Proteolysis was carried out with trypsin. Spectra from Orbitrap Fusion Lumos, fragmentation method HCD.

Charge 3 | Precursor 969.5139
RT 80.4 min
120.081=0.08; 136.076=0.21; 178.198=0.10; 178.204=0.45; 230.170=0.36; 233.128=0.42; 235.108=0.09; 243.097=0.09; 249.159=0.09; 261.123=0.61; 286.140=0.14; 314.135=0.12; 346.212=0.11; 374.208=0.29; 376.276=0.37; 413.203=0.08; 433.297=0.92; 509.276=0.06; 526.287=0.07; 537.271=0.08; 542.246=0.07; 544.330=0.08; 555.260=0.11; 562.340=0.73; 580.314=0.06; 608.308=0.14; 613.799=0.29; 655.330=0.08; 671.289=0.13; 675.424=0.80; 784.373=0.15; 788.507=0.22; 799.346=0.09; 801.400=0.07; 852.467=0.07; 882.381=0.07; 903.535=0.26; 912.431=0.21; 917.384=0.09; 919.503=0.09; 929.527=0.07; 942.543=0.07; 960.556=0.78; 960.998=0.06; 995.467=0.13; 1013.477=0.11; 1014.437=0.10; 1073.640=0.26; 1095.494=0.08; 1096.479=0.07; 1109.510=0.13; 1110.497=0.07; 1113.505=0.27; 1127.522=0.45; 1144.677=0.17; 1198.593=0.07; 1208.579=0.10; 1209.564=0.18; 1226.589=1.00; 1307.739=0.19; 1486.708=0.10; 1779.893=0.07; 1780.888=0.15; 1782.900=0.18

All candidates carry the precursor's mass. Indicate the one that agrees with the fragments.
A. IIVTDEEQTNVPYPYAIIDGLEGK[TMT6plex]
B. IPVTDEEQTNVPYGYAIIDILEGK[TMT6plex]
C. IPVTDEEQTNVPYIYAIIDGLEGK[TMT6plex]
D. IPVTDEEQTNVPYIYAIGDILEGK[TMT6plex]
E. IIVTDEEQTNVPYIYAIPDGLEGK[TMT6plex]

Pick D, IPVTDEEQTNVPYIYAIGDILEGK[TMT6plex]. b and y ions with a match: 8 for A, 14 for B, 16 for C, 18 for D and 4 for E.

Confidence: very high, 98%
Peaks accounted for:
- y1, 376.276
- y2, 433.297
- y3, 562.340
- y4, 675.424
- y5, 788.507
- y6, 903.535
- y7, 960.556
- y8, 1073.640
- y9, 1144.677
- y10, 1307.739
- b5, 526.287
- b6, 655.330
- b7, 784.373
- b8, 912.431
- b9, 1013.477
- b10, 1127.522
- b11, 1226.589
- b13, 1486.708
- y3-H2O, 544.330
- y7-H2O, 942.543
- b9-H2O, 995.467
- b10-H2O, 1109.510
- b10-NH3, 1110.497
- b11-H2O, 1208.579
- b11-NH3, 1209.564
- a11, 1198.593
- PY-CO internal, 233.128
- YA internal, 235.108
- PY internal, 261.123
- IGD internal, 286.140
- PYI internal, 374.208
- PVTD internal, 413.203
- PYIY internal, 537.271
- PVTDE internal, 542.246
- PYIYA internal, 608.308
- PVTDEE internal, 671.289
- immonium Y, 136.076
- whole tag, 230.170